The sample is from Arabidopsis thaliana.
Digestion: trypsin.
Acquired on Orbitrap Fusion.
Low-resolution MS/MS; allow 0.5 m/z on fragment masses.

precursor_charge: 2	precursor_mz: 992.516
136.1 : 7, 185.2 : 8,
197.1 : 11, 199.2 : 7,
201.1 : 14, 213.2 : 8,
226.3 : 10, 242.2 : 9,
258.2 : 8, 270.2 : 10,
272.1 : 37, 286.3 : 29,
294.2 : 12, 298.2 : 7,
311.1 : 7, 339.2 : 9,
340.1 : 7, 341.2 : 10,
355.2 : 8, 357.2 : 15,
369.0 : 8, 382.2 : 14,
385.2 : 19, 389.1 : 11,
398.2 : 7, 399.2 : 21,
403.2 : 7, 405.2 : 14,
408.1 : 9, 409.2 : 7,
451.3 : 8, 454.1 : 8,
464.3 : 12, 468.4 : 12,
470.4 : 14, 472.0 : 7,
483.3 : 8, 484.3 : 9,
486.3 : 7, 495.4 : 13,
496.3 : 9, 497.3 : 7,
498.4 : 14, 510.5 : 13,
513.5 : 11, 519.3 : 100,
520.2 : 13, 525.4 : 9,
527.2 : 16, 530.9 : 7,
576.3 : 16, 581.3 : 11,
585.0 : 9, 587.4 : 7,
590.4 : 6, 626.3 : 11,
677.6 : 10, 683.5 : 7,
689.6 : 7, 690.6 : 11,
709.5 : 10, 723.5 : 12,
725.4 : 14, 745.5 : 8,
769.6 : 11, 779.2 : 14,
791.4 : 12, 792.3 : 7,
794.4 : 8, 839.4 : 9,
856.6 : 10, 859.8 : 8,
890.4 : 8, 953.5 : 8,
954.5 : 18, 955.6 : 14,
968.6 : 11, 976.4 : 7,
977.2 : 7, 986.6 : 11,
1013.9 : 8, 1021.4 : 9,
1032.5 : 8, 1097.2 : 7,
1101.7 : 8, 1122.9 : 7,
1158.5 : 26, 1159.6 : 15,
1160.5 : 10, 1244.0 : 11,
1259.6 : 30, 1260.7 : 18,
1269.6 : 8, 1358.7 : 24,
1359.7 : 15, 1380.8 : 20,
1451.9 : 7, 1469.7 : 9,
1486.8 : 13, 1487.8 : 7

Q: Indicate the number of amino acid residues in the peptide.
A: Residues: 18.

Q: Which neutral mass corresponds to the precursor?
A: 1983.017 Da, found by subtracting 1.00728 from the m/z and multiplying the difference by 2.

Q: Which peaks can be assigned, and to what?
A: y2 at 294.2, y4 at 519.3, y5 at 590.4, y7 at 791.4, y8 at 954.5, y9 at 1101.7, y10 at 1158.5, y11 at 1259.6, y12 at 1358.7, y13 at 1486.8, b3 at 272.1, b4 at 385.2, b5 at 498.4, b6 at 626.3, b7 at 725.4, y3-NH3 at 405.2, y13-NH3 at 1469.7, a4 at 357.2, a5 at 470.4, immonium Y at 136.1, y4 M+1 at 520.2, y7 M+1 at 792.3, y8 M+1 at 955.6, y10 M+1 at 1159.6, y11 M+1 at 1260.7, y12 M+1 at 1359.7, y13 M+1 at 1487.8

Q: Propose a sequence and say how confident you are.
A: VGDILQVTGFYNSAPQFK
Probability: 0.99

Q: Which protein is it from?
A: Indole-3-acetic acid-amido synthetase GH3.3 (GH3.3, O22190), residues 411 to 428 (other genes whose proteins hold it: 3).

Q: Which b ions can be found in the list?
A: b3, b4, b5, b6 and b7.